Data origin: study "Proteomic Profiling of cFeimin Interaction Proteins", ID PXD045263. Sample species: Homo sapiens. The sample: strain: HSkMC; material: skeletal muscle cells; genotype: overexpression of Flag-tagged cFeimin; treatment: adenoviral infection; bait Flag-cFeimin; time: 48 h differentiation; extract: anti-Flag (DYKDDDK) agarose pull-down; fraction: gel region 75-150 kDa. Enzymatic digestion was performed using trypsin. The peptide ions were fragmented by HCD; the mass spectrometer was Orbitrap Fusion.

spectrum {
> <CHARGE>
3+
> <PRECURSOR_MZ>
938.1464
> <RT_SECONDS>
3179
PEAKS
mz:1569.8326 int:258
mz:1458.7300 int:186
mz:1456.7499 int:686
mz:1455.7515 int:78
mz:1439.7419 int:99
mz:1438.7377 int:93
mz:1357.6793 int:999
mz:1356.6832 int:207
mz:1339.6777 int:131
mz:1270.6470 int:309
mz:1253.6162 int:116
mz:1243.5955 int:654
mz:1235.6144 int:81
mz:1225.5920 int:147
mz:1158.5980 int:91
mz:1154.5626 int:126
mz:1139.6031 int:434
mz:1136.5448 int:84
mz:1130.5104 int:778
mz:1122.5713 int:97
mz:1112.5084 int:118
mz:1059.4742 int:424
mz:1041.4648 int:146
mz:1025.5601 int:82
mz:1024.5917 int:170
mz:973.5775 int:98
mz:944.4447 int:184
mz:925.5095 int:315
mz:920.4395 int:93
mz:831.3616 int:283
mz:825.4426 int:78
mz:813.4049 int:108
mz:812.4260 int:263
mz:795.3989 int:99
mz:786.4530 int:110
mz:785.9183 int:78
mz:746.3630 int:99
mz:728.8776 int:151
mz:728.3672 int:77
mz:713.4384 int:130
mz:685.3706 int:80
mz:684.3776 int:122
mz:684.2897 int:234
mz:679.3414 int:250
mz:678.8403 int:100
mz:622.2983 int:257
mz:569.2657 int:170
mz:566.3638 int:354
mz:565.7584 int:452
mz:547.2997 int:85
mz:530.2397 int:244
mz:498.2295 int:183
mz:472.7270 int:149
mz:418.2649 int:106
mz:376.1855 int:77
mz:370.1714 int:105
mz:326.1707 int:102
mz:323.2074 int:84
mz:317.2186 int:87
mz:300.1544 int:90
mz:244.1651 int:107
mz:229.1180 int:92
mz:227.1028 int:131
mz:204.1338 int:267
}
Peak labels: [(204.1338, "y2 +GK"), (317.2186, "y3 +I"), (418.2649, "y4 +T"), (812.4260, "y7 +QHE"), (925.5095, "y8 +I"), (1139.6031, "y10 +DV"), (1270.6470, "y11 +M"), (1357.6793, "y12 +S"), (679.3414, "y12(2+)"), (1456.7499, "y13 +V"), (728.8776, "y13(2+)"), (1569.8326, "y14 +I"), (1122.5713, "y20(2+)"), (370.1714, "b4"), (498.2295, "b5 +Q"), (569.2657, "b6 +A"), (684.2897, "b7 +D"), (831.3616, "b8 +F"), (944.4447, "b9 +L"), (1059.4742, "b10 +D"), (1130.5104, "b11 +A"), (1243.5955, "b12 +L"), (1356.6832, "b13 +I"), (1455.7515, "b14 +V"), (795.3989, "y7-NH3"), (1253.6162, "y11-NH3"), (1041.4648, "b10-H2O"), (1112.5084, "b11-H2O"), (1225.5920, "b12-H2O"), (229.1180, "internal-LD"), (300.1544, "internal-LDA"), (376.1855, "internal-DFL")]
Peptide candidates:
1) PGSQQADFLDALIVSMDVIQHETIGK (prob. 99%)
Mods: none
Error: +2.2 ppm
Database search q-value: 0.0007
Source protein: X-ray repair cross-complementing protein 5 (XRCC5, P13010)
Precursor neutral mass: 2811.417 Da
Order not shown by the fragments: P1-Q4, D17-V18, Q20-E22, G25-K26